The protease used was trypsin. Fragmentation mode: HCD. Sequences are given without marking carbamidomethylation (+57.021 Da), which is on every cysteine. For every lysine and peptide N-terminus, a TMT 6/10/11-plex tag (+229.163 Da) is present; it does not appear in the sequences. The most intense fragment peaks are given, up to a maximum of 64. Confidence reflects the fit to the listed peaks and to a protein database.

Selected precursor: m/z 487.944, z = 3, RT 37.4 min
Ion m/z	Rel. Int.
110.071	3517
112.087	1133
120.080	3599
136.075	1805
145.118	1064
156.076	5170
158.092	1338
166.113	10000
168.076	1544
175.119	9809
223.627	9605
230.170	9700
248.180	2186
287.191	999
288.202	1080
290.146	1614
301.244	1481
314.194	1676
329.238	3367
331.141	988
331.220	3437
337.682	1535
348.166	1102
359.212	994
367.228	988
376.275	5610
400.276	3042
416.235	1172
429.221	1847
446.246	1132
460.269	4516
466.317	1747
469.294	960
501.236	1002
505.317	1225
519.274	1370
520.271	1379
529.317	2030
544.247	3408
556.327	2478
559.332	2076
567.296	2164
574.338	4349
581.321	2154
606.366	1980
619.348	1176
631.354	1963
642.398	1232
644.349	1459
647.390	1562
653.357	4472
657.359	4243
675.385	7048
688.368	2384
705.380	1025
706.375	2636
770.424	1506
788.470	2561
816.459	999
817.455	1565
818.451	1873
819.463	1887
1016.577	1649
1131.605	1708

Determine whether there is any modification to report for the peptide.
No, none to report.

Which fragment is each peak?
112.087,immonium R-17
158.092,y1-17
166.113,y2(2+)
175.119,y1
223.627,y3(2+)
230.170,whole tag
301.244,a1
314.194,y2-17
329.238,b1
331.220,y2
337.682,y5(2+)
400.276,b2
429.221,y3-17
446.246,y3
469.294,b3-18
544.247,y4-17
556.327,b4-18
567.296,y10(2+)
574.338,b4
647.390,a5
675.385,b5
788.470,b6
1016.577,b8
1131.605,b9

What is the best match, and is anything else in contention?
VASSTLLDDRR, 0.99

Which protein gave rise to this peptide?
General vesicular transport factor p115 (USO1, O60763, Homo sapiens), residues 30 to 40 (other genes whose proteins hold it: 1).